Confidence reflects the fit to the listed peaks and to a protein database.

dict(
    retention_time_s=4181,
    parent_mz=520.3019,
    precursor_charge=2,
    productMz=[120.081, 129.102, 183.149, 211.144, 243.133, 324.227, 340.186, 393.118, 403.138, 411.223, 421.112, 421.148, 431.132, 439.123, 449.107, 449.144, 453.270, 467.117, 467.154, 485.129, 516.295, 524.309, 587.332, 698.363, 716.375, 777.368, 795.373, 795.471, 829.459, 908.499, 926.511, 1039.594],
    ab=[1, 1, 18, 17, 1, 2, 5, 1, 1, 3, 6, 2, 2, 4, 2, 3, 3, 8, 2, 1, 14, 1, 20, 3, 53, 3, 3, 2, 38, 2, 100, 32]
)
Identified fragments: 183.149 is a2, 211.144 is b2, 243.133 is internal IE, 324.227 is b3, 340.186 is internal PIE, 411.223 is internal PIEA, 453.270 is b4, 516.295 is y4, 524.309 is b5, 587.332 is y5, 698.363 is y6-H2O, 716.375 is y6, 829.459 is y7, 908.499 is y8-H2O, 926.511 is y8, 1039.594 is parent
Candidate: LPIEAPIRM, firm
PTMs: none | Chemical formula: C47H82N12O12S | Mass error: -0.3 ppm | Backbone bonds with an ion: 5 of 8 | Protein match: Cytochrome c oxidase subunit 2 (MT-CO2, P00403)

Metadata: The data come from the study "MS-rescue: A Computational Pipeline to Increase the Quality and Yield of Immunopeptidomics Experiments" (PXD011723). Origin (species): Homo sapiens. The sample: strain: Jurkat; material: cells; health: T-cell acute lymphoblastic leukemia; treatment: lysis with Triton X-100; dose: 0.113% (w/v); detergent concentration: high relative to critical micelle concentration; extract: HLA class I immunoprecipitation (W6/32); fraction: pooled odd fractions. Enzyme field: none; sample not digested. The instrument in this experiment was Orbitrap Fusion Lumos.